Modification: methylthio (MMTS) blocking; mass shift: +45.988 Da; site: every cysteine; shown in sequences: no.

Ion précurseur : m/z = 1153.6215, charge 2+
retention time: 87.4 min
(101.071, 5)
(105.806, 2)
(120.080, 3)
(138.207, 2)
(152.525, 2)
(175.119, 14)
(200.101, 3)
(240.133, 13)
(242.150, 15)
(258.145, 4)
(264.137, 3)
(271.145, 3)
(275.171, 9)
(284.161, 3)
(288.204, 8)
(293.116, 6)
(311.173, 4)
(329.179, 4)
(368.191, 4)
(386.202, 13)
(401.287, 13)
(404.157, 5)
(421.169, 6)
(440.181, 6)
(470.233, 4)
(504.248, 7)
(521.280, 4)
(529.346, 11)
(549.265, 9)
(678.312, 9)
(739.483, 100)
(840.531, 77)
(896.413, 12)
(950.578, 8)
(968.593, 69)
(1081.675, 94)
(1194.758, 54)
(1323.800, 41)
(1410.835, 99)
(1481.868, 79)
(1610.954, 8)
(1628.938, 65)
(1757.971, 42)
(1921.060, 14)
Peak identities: y1 (175.119), y2 (288.204), y3 (401.287), y4 (529.346), y6 (739.483), y7 (840.531), y8 (968.593), y9 (1081.675), y10 (1194.758), y11 (1323.800), y12 (1410.835), y13 (1481.868), y14 (1628.938), y15 (1757.971), y16 (1921.060), b3 (258.145), b4 (386.202), b5 (549.265), b6 (678.312), b8 (896.413), y8-18 (950.578), b3-18 (240.133), b4-18 (368.191), int LQ (242.150), int YE (293.116), int QYE (421.169), int YEF (440.181), imm Q (101.071), imm F (120.080)
Top candidate: GSLQYEFASEILQTPIQLIR
Assignment confidence: 0.99
Modified residues: none
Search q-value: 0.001
From protein: Vitellogenin (EOD39_12989, A0A662YPP2)
Location: 279-298
Observed mass: 2305.228 Da

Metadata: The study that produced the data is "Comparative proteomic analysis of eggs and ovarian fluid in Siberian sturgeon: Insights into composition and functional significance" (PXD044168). Source organism: Acipenser baerii. Digestion enzyme: trypsin. Note that the instrument was Orbitrap Exploris 480.